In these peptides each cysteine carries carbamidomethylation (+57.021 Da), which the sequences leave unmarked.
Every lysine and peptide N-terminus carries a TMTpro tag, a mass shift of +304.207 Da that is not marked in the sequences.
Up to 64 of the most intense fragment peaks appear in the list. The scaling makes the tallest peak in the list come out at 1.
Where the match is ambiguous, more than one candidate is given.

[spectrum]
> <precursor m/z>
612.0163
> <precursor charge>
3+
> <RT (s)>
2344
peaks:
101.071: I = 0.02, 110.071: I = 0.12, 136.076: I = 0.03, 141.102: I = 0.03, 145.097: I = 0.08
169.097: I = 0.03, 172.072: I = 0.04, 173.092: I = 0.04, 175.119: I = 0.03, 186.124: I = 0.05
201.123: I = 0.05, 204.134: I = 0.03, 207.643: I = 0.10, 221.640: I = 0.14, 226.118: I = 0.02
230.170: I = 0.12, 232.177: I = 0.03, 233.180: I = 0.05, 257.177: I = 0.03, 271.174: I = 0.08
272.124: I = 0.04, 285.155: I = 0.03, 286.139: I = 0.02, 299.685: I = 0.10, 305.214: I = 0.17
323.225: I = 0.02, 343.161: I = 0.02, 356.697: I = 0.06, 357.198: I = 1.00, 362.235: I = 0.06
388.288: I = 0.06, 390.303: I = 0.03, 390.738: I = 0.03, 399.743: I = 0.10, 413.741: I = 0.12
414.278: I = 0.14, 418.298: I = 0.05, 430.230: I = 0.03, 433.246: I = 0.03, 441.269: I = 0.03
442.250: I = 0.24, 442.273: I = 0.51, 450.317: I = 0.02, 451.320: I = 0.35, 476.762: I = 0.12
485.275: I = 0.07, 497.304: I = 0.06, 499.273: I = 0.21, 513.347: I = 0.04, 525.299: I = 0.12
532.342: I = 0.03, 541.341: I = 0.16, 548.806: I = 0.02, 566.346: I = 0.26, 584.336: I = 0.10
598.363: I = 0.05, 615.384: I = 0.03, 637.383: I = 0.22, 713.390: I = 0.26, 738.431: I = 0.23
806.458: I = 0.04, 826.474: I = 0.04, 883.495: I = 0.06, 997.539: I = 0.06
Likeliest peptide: HVGDLGNVTADK
Est. probability: 99%
Intensity explained: 75%
From protein: Superoxide dismutase [Cu-Zn] (SOD1, P00441)
Protein positions: 81-92
Observed mass: 1833.027 Da
Order taken from the database: none
Fragment ions: 451.320 (y1 +K), 566.346 (y2 +D), 637.383 (y3 +A), 738.431 (y4 +T), 442.273 (b1 +H), 221.640 (b1 2+), 541.341 (b2 +V), 271.174 (b2 2+), 598.363 (b3 +G), 299.685 (b3 2+), 713.390 (b4 +D), 357.198 (b4 2+), 826.474 (b5 +L), 413.741 (b5 2+), 883.495 (b6 +G), 442.250 (b6 2+), 997.539 (b7 +N), 499.273 (b7 2+), 548.806 (b8 2+ +V), 433.246 (b6-H2O 2+), 414.278 (a1), 513.347 (a2), 145.097 (internal TA-CO), 172.072 (internal GN), 173.092 (internal TA), 201.123 (internal VT), 272.124 (internal VGD), 285.155 (internal LGN), 286.139 (internal GDL), 343.161 (internal GDLG), 110.071 (Imm-H), 305.214 (cleaved tag)

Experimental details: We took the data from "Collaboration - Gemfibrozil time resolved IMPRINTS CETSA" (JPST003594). The sample under study is from Homo sapiens. Sample conditions: strain: PC3; fraction: 8. The digesting enzyme was trypsin. Instrument: Q Exactive (fragmentation by HCD).